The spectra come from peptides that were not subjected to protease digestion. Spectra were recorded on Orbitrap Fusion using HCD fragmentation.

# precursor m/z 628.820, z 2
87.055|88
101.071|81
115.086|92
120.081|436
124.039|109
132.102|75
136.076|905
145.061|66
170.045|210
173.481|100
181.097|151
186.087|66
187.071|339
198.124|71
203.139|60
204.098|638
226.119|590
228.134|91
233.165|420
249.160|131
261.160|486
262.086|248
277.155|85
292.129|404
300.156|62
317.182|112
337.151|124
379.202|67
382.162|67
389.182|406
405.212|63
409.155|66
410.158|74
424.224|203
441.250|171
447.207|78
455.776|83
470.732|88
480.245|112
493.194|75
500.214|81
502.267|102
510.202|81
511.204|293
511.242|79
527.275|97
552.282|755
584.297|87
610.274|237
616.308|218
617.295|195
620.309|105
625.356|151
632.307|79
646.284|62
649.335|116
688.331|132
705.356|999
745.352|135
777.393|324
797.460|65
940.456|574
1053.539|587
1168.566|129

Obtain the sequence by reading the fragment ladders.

The precursor ion (m/z 628.820, charge 2+) has a neutral mass of 1255.625 Da.

y-ion ladder, read starting at the C-terminus, from H2O plus a proton (19.018):
y2 204.098: +185.080 = perhaps A + N, or G + Q (order unknown)
y3 317.182: +113.084 = L/I
y4 480.245: +163.063 = Y
y6 705.356: +225.111 = perhaps P + Q (order unknown)
Remaining mass between the last y ion and MH+: 551.28 = an open gap

b series | from N-terminus | start H+ (1.007):
b2 261.160: +260.153 = perhaps F + L/I (order unknown)
b3 424.224: +163.064 = Y
b4 552.282: +128.058 = Q
b5 649.335: +97.053 = P
b6 777.393: +128.058 = Q
b7 940.456: +163.063 = Y
b8 1053.539: +113.083 = L/I
The gap from the last b ion to the whole peptide (MH+, less water) is 185.08, which corresponds to perhaps A + N, or G + Q (order unknown)

That gives [gap 260.153]YQPQYL[gap 185.080]; these steps do not settle the rest. Leu and Ile weigh the same, so both are written L.

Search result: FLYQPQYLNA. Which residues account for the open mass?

Gap 260.153 -> FL (260.152)
Gap 185.080 -> NA (185.080)
The peptide's calculated mass is 1255.624 Da.

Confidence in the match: 0.99
Assigned peaks: N immonium 87.06, Q immonium 101.07, F immonium 120.08, Y immonium 136.08, y2-H2O 186.09, y2-NH3 187.07, internal QP-CO 198.12, y2 204.10, internal QP 226.12, internal LN 228.13, a2 233.17, internal LY-CO 249.16, b2 261.16, internal LY 277.16, internal YQ 292.13, y3-NH3 300.16, y3 317.18, internal YQP 389.18, internal LYQ 405.21, b3 424.22, y4 480.25, internal LYQP 502.27, b4 552.28, internal PQYLN 616.31, precursor-NH3++ 620.31, b5-NH3 632.31, b5 649.34, y6-NH3 688.33, y6 705.36, b6 777.39, b7 940.46, b8 1053.54